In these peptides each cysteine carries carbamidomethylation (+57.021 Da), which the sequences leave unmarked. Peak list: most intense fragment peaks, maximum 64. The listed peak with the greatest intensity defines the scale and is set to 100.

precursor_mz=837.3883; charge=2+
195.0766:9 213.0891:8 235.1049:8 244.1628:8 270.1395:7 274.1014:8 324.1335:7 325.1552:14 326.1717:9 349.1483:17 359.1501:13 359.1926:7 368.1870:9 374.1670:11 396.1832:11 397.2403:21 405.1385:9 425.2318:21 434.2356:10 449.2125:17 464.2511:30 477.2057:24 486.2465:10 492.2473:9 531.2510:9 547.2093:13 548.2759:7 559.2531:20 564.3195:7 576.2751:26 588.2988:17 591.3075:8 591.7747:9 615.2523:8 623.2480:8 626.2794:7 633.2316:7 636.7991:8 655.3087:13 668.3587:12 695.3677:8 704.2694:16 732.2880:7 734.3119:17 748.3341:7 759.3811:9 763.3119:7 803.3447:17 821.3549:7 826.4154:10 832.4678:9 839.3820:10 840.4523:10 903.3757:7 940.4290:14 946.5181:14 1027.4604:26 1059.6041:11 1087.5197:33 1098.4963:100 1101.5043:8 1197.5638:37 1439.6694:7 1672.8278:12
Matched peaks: {"464.2511": "y4", "940.4290": "y8", "1027.4604": "y9 +S", "1098.4963": "y10 +A", "1197.5638": "y11 +V", "1439.6694": "y13 +NQ", "235.1049": "b2 +YA", "349.1483": "b3 +N", "477.2057": "b4 +Q", "576.2751": "b5 +V", "559.2531": "b5-NH3", "449.2125": "a4", "274.1014": "internal ASD"}
Peptide call: YANQVASDMMVSVMK
Estimated confidence: 99%
Modified residues: none
Elemental formula: C70H116N18O23S3
Calculated mass: 1672.7623 Da
Bond coverage: 7 of 14
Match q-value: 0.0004
Neutral mass: 1672.762 Da
Cleavage: one end was not made by the enzyme
Stretches of unproven order: Y1-A2, D8-V11, S12-K15

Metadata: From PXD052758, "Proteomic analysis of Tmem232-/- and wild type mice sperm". The biological source of the sample is Mus musculus. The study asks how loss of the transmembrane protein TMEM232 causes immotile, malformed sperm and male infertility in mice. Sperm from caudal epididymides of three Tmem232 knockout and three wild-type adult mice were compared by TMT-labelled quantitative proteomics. Recorded for this sample: material: sperm from caudal epididymis; time: 8 weeks old; multiplexed genotypes: Tmem232 knockout and wild type. The proteins had been digested by trypsin. The instrument in this experiment was timsTOF Pro. Fragment peaks have been charge-reduced to 1+ wherever their charge could be determined.